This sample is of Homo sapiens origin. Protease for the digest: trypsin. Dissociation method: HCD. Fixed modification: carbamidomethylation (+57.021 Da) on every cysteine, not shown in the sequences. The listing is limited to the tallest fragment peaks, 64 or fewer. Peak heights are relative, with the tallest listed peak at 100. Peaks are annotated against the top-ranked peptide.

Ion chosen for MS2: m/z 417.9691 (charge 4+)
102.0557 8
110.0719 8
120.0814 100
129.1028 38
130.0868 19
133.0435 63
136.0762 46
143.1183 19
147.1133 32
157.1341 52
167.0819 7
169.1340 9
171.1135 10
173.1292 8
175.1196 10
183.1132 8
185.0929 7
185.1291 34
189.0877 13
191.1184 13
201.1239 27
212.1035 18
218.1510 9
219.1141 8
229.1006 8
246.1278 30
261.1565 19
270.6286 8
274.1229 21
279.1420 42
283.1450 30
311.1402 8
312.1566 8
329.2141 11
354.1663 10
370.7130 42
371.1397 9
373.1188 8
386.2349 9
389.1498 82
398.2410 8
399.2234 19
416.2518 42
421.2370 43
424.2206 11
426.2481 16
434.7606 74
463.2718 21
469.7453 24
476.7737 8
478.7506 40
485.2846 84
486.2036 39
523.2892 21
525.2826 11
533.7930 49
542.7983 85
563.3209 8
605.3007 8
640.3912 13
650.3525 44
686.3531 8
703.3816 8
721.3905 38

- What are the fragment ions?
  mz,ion
147.11,y1 +K
329.21,y5++
386.23,y6++ +N
434.76,y7++ +P
485.28,y8++ +T
542.80,y9++ +D
274.12,b2 +CL
389.15,b3 +D
486.20,b4 +P
129.10,y1-H2O
130.09,y1-NH3
640.39,y5-NH3
426.25,y7-NH3++
476.77,y8-NH3++
533.79,y9-H2O++
371.14,b3-H2O
133.04,a1
246.13,a2
312.16,internal-DPV

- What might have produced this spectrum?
  CLDPVDTPNPTRRK, probability 0.99